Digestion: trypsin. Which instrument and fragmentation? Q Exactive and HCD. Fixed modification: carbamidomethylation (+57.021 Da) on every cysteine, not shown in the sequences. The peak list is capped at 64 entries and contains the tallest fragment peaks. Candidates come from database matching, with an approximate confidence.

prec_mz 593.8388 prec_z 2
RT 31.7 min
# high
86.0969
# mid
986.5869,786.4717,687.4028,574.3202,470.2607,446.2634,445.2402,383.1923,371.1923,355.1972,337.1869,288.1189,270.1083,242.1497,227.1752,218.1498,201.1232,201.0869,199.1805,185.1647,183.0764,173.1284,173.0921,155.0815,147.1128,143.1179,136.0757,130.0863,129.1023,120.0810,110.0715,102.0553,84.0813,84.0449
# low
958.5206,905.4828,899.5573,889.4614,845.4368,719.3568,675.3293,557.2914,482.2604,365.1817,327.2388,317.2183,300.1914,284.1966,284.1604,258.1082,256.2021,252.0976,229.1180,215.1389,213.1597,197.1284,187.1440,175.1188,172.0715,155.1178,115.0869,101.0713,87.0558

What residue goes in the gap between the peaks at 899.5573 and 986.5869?
Here the gap is 87.0296, a match for serine (S) with its residue mass of 87.0320.

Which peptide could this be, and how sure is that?
EASLVLQEVAK
Est. probability: 0.99

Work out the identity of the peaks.
147.1128 y1+
218.1498 y2+
317.2183 y3+
446.2634 y4+
574.3202 y5+
687.4028 y6+
786.4717 y7+
899.5573 y8+
986.5869 y9+
201.0869 b2+
288.1189 b3+
129.1023 y1-H2O+
130.0863 y1-NH3+
201.1232 y2-NH3+
300.1914 y3-NH3+
557.2914 y5-NH3+
183.0764 b2-H2O+
270.1083 b3-H2O+
383.1923 b4-H2O+
482.2604 b5-H2O+
102.0553 a1+
173.0921 a2+
185.1647 internal-LV-CO
213.1597 internal-LV
229.1180 internal-EV
242.1497 internal-LQ
258.1082 internal-QE
371.1923 internal-LQE
470.2607 internal-VLQE
84.0449 E-H2O immonium
84.0813 K-NH3 immonium
86.0969 L/I immonium
101.0713 Q immonium

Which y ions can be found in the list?
y1, y2, y3, y4, y5, y6, y7, y8 and y9.

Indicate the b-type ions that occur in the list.
b2 and b3.